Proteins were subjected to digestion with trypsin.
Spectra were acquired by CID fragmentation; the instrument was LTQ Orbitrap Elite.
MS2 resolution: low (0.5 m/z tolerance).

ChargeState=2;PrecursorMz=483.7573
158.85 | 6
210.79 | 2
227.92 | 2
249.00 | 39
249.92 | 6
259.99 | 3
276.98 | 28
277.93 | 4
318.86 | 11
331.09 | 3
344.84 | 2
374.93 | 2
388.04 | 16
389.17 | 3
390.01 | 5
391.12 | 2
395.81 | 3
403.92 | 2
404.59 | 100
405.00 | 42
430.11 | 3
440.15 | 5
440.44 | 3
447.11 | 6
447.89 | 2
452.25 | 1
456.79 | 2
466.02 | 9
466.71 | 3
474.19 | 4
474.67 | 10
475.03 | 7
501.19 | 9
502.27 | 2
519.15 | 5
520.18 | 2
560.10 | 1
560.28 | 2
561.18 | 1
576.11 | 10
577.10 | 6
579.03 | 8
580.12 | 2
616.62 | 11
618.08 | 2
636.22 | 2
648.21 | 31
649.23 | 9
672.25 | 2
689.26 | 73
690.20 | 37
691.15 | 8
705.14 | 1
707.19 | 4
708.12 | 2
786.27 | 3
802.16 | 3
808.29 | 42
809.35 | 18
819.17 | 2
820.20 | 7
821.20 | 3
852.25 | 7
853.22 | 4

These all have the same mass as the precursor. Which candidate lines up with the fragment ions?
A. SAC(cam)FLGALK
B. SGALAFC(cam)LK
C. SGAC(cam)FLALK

Final answer: A, SAC(cam)FLGALK. The number of matched b and y ions is 15 for A, 4 for B and 6 for C.

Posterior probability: 99%
Peak annotations: y2 +LK (259.99), y3 +A (331.09), y4 +G (388.04), y5 +L (501.19), y6 +F (648.21), y7 +C(cam) (808.29), y7++ (404.59), y8++ +A (440.15), b2 +SA (158.85), b3 +C(cam) (318.86), b4 +F (466.02), b5 +L (579.03), b6 +G (636.22), b7 +A (707.19), b8 +L (820.20), b6-H2O (618.08), b8-H2O (802.16), parent-H2O++ (474.67), y4 iso1 (389.17), y5 iso1 (502.27), b5 iso1 (580.12), y6 iso1 (649.23), b7 iso1 (708.12), y7 iso1 (809.35), b8 iso1 (821.20)